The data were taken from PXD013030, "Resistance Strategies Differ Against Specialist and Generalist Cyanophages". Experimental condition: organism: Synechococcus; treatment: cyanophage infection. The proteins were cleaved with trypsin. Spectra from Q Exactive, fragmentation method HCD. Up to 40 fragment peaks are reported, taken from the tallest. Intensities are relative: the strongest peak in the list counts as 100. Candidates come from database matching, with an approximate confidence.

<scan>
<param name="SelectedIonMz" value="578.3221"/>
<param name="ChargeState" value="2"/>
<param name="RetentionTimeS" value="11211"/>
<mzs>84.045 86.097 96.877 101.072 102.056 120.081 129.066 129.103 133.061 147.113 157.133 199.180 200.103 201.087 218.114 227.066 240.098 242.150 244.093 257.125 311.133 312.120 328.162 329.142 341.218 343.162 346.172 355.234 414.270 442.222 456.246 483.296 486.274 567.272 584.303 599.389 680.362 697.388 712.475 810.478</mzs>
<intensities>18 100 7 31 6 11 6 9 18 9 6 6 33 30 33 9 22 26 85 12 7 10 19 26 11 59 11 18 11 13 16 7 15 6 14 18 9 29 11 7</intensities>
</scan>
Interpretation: DQVIQLLQQA (prob. 99%)
Order not shown by the fragments: D1-Q2, Q9-A10
Marked peaks: 84.045 -> imm. Q-NH3, 86.097 -> imm. L/I, 101.072 -> imm. Q, 200.103 -> y2-H2O, 201.087 -> y2-NH3, 218.114 -> y2, 227.066 -> b2-NH3, 242.150 -> internal IQ, 244.093 -> b2, 257.125 -> internal QQ, 328.162 -> y3-H2O, 329.142 -> y3-NH3, 341.218 -> internal QVI, 343.162 -> b3, 346.172 -> y3, 355.234 -> internal IQL, 456.246 -> b4, 483.296 -> internal QLLQ, 567.272 -> b5-NH3, 584.303 -> b5, 680.362 -> b6-NH3, 697.388 -> b6, 810.478 -> b7